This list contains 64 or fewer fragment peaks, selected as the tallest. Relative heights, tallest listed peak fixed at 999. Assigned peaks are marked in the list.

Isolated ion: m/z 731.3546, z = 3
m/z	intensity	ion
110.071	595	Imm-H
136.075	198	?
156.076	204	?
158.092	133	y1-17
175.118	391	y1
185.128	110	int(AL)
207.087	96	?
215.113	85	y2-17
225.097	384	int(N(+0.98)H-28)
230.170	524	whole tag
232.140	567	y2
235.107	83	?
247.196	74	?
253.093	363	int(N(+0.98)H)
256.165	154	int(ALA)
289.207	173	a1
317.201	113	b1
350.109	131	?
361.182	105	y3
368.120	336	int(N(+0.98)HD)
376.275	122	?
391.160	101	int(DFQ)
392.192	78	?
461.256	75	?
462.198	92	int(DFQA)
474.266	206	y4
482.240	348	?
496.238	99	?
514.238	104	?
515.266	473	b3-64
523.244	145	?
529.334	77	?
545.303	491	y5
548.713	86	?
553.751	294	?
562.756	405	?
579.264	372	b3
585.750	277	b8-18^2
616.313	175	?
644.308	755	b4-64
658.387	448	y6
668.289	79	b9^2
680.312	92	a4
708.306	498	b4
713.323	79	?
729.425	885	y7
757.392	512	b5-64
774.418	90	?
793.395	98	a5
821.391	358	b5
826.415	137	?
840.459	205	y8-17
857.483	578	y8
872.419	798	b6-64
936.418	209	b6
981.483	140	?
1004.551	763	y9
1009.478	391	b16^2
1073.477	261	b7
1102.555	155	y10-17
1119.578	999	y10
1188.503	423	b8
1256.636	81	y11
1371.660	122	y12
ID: (+229.16)-SM(+15.99)DELN(+0.98)HDFQALALEGR - 0.99
PTMs: a TMT 6/10/11-plex tag on the N-terminus, oxidation on M2 and deamidation on N6; Chemical formula: C90[13C]4H147N24[15N]O33S; Error: +0.1 ppm; Intensity explained: 82%; Cleavages seen: 15 of 16; Measured neutral mass: 2191.042 Da; Order not shown by the fragments: M2-D3

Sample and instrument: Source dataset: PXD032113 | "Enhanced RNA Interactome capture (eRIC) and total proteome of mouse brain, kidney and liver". Material from Mus musculus was analysed. Experimental condition: strain: C57BL/6J; genotype: wild type. Proteins were proteolysed with trypsin. Which instrument? Orbitrap Fusion Lumos.